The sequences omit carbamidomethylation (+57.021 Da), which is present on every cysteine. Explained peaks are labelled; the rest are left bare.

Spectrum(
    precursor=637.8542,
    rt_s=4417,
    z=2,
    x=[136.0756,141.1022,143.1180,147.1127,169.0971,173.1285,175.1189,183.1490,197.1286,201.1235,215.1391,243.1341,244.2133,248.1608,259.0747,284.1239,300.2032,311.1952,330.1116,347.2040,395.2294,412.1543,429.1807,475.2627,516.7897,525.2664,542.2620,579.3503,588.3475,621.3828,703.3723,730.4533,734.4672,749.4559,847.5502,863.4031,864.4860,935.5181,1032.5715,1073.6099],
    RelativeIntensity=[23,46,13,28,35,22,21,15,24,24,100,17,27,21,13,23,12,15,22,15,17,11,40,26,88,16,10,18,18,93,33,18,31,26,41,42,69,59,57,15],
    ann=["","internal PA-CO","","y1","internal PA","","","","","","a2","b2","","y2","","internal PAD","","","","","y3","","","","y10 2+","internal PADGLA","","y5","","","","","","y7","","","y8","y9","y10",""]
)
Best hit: EIPADGLALFTK (confidence 0.99)
Modified residues: none | Monoisotopic mass: 1273.6918 Da | Cleavages seen: 8 of 11 | From protein: Protein SEY1 homolog 1 (EHI_012280, C4LTM1) | Taxon: Entamoeba histolytica

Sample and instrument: Species: Entamoeba histolytica HM-1:IMSS. The sample: strain: HM-1:IMSS; material: trophozoites; genotype: HA-EhRacM overexpression; treatment: DSP crosslinking; medium: BIS medium; extract: anti-HA co-immunoprecipitation eluate. Peptides were generated by digestion with trypsin. The experiment used Orbitrap Fusion Lumos as its mass spectrometer.